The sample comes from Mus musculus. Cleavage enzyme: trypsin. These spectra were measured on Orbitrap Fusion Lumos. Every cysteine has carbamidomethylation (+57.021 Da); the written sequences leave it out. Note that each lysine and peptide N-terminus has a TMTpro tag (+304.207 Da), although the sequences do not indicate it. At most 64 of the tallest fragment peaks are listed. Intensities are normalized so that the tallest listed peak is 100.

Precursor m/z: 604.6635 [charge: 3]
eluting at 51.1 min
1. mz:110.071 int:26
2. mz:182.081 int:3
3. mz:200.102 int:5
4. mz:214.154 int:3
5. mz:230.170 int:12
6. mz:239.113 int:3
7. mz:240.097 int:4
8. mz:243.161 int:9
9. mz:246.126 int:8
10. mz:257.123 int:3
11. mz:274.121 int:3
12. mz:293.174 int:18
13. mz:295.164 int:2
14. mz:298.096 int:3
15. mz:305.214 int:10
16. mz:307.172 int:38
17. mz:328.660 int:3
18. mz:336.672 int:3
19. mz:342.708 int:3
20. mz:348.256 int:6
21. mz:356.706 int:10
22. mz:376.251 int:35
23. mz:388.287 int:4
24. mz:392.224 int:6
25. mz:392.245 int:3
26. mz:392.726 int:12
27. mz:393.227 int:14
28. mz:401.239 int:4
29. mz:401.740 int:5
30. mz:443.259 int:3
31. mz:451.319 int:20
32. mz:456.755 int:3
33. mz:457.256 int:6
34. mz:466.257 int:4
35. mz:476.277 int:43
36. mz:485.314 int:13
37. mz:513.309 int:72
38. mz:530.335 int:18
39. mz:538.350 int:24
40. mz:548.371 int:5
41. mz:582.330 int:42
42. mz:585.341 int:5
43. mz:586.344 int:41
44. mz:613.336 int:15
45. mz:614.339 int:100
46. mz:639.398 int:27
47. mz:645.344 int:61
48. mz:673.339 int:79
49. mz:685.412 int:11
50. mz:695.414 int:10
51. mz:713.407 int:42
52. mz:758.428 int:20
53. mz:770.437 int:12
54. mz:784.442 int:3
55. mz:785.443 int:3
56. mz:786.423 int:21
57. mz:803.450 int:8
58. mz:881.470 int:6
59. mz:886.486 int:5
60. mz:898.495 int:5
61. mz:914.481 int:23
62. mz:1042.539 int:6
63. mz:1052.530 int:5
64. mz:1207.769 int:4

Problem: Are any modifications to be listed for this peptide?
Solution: The answer is no.

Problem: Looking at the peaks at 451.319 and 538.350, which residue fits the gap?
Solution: Subtraction gives 87.031, which matches the residue mass of serine (S) (87.032).

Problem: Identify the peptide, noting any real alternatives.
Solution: AHCIQQMTSK 99%

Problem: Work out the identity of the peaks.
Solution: 110.071: imm H, 246.126: int(CI-CO), 257.123: int(QQ), 274.121: int(CI), 298.096: int(HC), 305.214: cleaved tag, 348.256: a1, 376.251: b1, 451.319: y1, 485.314: a2, 513.309: b2, 538.350: y2, 639.398: y3, 645.344: a3, 673.339: b3, 758.428: a4, 770.437: y4, 786.423: b4, 881.470: y5-NH3, 886.486: a5, 898.495: y5, 914.481: b5, 1042.539: b6